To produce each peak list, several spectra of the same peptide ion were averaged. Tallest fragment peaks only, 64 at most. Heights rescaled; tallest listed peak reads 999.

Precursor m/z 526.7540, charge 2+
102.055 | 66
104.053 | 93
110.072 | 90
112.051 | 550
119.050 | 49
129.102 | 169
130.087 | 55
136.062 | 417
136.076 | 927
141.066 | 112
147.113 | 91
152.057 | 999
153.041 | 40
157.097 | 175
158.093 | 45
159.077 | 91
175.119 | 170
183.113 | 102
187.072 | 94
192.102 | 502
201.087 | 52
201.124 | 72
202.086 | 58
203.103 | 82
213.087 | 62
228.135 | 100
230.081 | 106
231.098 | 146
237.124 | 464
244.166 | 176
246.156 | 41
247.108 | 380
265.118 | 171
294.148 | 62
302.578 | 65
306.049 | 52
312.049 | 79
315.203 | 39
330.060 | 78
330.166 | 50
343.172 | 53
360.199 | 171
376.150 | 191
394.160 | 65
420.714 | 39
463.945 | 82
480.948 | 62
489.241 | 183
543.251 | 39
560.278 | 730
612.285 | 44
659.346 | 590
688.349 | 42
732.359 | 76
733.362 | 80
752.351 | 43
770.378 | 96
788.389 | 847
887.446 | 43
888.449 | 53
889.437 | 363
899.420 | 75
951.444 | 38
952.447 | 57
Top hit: YTEVAENAR
Confidence: 0.99
Elemental formula: C44H69N13O17
Calculated mass: 1051.4934 Da
Backbone bonds with an ion: 8 of 8
Order not shown by the fragments: none
Explained peaks:
175.12  y1
246.16  y2
360.20  y3
489.24  y4
560.28  y5
659.35  y6
788.39  y7
889.44  y8
265.12  b2
394.16  b3
158.09  y1-NH3
343.17  y3-NH3
543.25  y5-NH3
770.38  y7-H2O
247.11  b2-H2O
376.15  b3-H2O
237.12  a2
201.09  AE internal
203.10  TE-CO internal
213.09  TE-H2O internal
231.10  TE internal
330.17  TEV internal
102.06  Imm-E
136.08  Imm-Y

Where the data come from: organism=Escherichia coli. Fragmented by HCD.